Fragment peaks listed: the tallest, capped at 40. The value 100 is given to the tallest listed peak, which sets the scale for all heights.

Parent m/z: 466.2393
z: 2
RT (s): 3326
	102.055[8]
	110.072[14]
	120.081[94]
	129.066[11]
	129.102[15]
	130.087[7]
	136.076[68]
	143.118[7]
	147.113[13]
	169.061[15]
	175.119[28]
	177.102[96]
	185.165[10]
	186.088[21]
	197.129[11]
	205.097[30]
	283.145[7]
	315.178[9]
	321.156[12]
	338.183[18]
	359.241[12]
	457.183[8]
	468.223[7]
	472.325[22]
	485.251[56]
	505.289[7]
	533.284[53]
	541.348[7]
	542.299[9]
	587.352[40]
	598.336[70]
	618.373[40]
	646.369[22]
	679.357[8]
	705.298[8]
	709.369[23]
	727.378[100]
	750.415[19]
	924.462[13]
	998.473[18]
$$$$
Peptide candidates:
#1 GFEIFYR - 0.99
Mods: none | Elemental formula: C46H62N10O11 | Calculated monoisotopic mass: 930.4600 Da | Precursor mass error: +4.4 ppm | Bond coverage: 5 of 6 | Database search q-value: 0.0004 | Measured neutral mass: 930.464 Da
Assignments: 102.055 Imm-E, 120.081 Imm-F, 136.076 Imm-Y, 175.119 y1+, 177.102 a2+, 205.097 b2+, 321.156 y2-NH3+, 338.183 y2+, 468.223 y3-NH3+, 485.251 y3+, 598.336 y4+, 709.369 y5-H2O+, 727.378 y5+
Further peaks fit a co-eluting peptide: RVYNIYDIIAR, charge 3, m/z 465.93; its peaks: 359.241 y3+, 472.325 y4+, 533.284 b4+, 587.352 y5+, 646.369 b5+, 750.415 y6+, 924.462 b7+

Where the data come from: Recorded for this sample: organism: Treponema phagedenis; material: cell pellet. The digestion used trypsin. Instrument for these spectra: Q Exactive.